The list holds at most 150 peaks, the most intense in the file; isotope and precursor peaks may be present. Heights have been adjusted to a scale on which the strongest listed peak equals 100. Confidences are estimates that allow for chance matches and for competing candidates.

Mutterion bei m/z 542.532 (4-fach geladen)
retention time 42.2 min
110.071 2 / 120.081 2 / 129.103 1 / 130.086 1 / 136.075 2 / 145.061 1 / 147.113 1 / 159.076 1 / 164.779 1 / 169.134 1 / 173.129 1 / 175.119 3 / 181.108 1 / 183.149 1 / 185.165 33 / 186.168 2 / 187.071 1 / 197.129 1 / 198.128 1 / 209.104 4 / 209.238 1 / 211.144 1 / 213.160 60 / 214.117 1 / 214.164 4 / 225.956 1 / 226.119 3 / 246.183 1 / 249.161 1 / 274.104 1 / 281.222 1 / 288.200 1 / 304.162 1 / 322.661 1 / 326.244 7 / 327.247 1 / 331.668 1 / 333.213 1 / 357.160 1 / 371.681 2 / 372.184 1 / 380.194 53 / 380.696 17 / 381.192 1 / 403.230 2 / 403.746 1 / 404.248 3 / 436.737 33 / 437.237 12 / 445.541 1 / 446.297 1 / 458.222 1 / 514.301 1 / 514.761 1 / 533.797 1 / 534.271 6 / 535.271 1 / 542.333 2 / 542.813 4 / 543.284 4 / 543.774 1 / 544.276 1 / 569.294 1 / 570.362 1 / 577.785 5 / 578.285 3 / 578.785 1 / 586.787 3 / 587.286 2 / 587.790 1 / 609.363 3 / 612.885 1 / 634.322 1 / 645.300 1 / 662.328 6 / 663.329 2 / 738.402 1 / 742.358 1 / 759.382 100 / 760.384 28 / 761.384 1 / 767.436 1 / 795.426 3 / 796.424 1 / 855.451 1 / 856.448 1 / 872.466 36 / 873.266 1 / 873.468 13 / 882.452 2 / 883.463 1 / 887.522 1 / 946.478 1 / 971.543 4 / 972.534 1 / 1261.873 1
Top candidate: HAPEIHTELGSLSGEYLSVK (strong, 90%)
PTMs: none
Formula: C96H151N25O32
Share of listed intensity explained: 9%
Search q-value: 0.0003
Observed mass: 2166.099 Da
Order not fixed by the main ion series: H1-A2, P3-E8, G10-S11
Marked peaks:
H immonium 110.071
y1-H2O 129.103
y1-NH3 130.086
Y immonium 136.075
y1 147.113
a2 181.108
b2 209.104
y2 246.183
y3 333.213
y4 446.297
b8²⁺ 458.222
b9²⁺ 514.761
b10-H2O²⁺ 534.271
b11-H2O²⁺ 577.785
b11-H2O²⁺ M+1 578.285
b11-H2O²⁺ M+2 578.785
b11²⁺ 586.787
b11²⁺ M+1 587.286
b11²⁺ M+2 587.790
y5 609.363
b12-H2O²⁺ 634.322
y6 738.402
y7 795.426
y7 M+1 796.424
y8 882.452
y8 M+1 883.463
Probable second peptide in the scan: LVLPQMVER/2 at m/z 542.81, with y1 175.119, b2 213.160, y2 304.162, b3 326.244, y3 403.230, y5 662.328, y6 759.382, y7 872.466

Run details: Source organism: Scophthalmus maximus. Experimental condition: material: liver lipid droplets; time: 48 hours post-injection; treatment: PBS injection (control). Protein cleavage by trypsin. Peptides were fragmented with HCD and the spectra were recorded on Q Exactive HF.